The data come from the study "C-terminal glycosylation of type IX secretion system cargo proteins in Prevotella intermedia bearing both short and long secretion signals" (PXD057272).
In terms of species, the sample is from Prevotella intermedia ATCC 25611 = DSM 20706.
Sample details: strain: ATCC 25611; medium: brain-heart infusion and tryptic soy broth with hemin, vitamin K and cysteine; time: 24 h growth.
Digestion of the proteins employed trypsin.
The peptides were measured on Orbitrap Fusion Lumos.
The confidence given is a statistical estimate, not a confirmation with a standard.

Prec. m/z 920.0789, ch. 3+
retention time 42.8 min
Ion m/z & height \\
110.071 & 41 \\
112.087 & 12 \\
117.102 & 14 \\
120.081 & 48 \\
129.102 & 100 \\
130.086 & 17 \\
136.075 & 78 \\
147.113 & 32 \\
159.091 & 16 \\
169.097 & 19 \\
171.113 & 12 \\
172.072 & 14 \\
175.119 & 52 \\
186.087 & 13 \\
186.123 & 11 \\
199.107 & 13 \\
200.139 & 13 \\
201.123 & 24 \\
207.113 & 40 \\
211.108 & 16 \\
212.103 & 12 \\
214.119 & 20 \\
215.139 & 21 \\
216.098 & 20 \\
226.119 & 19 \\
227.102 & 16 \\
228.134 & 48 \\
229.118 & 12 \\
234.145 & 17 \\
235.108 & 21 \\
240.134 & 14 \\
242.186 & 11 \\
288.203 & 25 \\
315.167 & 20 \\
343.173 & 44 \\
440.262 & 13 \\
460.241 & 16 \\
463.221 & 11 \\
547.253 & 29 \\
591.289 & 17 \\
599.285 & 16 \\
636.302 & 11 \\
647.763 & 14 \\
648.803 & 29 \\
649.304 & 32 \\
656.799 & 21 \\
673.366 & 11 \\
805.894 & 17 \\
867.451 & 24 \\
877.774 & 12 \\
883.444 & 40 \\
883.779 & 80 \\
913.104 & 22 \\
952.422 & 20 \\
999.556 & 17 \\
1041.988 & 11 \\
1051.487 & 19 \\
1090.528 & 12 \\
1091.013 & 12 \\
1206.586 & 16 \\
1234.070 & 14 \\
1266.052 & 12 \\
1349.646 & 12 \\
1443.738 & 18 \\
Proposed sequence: VQSPEGM(ox)DREWYNVVGC(cam)VAW(ox)ESK
Reliability: 25%
Other contenders: VQSPEGMDREW(ox)YNVVGC(cam)VAW(ox)ESK (confidence 10%); none of these (confidence 65%)
Positional isomers that this scan does not fully resolve.
Precursor neutral mass: 2757.215 Da
Peak labels (top candidate): 112.087 -> imm(R-NH3), 129.102 -> y1-H2O, 130.086 -> y1-NH3, 136.075 -> imm(Y), 147.113 -> y1, 159.091 -> imm(W), 200.139 -> a2, 211.108 -> b2-NH3, 228.134 -> b2, 234.145 -> y2, 315.167 -> b3, 547.253 -> y4-H2O, 636.302 -> y5, 952.422 -> y8, 1051.487 -> y9, 1266.052 -> y21++